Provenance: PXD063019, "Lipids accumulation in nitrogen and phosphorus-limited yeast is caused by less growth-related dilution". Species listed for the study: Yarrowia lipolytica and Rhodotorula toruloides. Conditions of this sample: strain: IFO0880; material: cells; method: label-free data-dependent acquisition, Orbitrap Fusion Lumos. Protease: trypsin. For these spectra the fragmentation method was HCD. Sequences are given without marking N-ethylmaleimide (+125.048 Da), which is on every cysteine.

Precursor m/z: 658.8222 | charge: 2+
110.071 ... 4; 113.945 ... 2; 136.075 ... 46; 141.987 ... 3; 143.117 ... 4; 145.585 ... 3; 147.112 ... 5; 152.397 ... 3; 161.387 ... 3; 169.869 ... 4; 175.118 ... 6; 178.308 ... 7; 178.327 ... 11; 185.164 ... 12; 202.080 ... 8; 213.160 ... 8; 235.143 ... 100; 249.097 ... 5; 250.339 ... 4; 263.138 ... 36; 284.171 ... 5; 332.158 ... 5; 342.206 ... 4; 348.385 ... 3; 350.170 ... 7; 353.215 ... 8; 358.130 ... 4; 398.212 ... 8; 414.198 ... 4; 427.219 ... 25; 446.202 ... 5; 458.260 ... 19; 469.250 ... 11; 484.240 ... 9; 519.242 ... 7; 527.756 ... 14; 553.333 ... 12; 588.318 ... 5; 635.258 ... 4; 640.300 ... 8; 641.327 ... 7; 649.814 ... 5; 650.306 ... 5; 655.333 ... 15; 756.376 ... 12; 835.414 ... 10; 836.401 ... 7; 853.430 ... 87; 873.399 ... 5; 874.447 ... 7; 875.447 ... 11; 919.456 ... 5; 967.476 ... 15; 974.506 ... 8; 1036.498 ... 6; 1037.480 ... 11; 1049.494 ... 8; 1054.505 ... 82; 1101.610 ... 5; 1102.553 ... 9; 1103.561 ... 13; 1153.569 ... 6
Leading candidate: YVSNPTWANHK
Reliability: 0.99
Alternatives: -
PTMs: none | Precursor mass error: -0.8 ppm | Share of listed intensity explained: 71% | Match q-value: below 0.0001 | Termini: one end was not made by the enzyme
Annotated peaks:
110.071 ... 4 (immonium H); 113.945 ... 2 (n/a); 136.075 ... 46 (immonium Y); 141.987 ... 3 (n/a); 143.117 ... 4 (n/a); 145.585 ... 3 (n/a); 147.112 ... 5 (y1); 152.397 ... 3 (n/a); 161.387 ... 3 (n/a); 169.869 ... 4 (n/a); 175.118 ... 6 (n/a); 178.308 ... 7 (n/a); 178.327 ... 11 (n/a); 185.164 ... 12 (n/a); 202.080 ... 8 (internal SN); 213.160 ... 8 (n/a); 235.143 ... 100 (a2); 249.097 ... 5 (n/a); 250.339 ... 4 (n/a); 263.138 ... 36 (b2); 284.171 ... 5 (y2); 332.158 ... 5 (b3-H2O); 342.206 ... 4 (n/a); 348.385 ... 3 (n/a); 350.170 ... 7 (b3); 353.215 ... 8 (n/a); 358.130 ... 4 (n/a); 398.212 ... 8 (y3); 414.198 ... 4 (n/a); 427.219 ... 25 (y7²⁺); 446.202 ... 5 (b4-H2O); 458.260 ... 19 (n/a); 469.250 ... 11 (y4); 484.240 ... 9 (y8²⁺); 519.242 ... 7 (y9-NH3²⁺); 527.756 ... 14 (y9²⁺); 553.333 ... 12 (n/a); 588.318 ... 5 (n/a); 635.258 ... 4 (n/a); 640.300 ... 8 (n/a); 641.327 ... 7 (n/a); 649.814 ... 5 (precursor-H2O²⁺); 650.306 ... 5 (precursor-NH3²⁺); 655.333 ... 15 (y5); 756.376 ... 12 (y6); 835.414 ... 10 (y7-H2O); 836.401 ... 7 (y7-NH3); 853.430 ... 87 (y7); 873.399 ... 5 (n/a); 874.447 ... 7 (n/a); 875.447 ... 11 (n/a); 919.456 ... 5 (n/a); 967.476 ... 15 (y8); 974.506 ... 8 (n/a); 1036.498 ... 6 (y9-H2O); 1037.480 ... 11 (y9-NH3); 1049.494 ... 8 (n/a); 1054.505 ... 82 (y9); 1101.610 ... 5 (n/a); 1102.553 ... 9 (n/a); 1103.561 ... 13 (n/a); 1153.569 ... 6 (y10)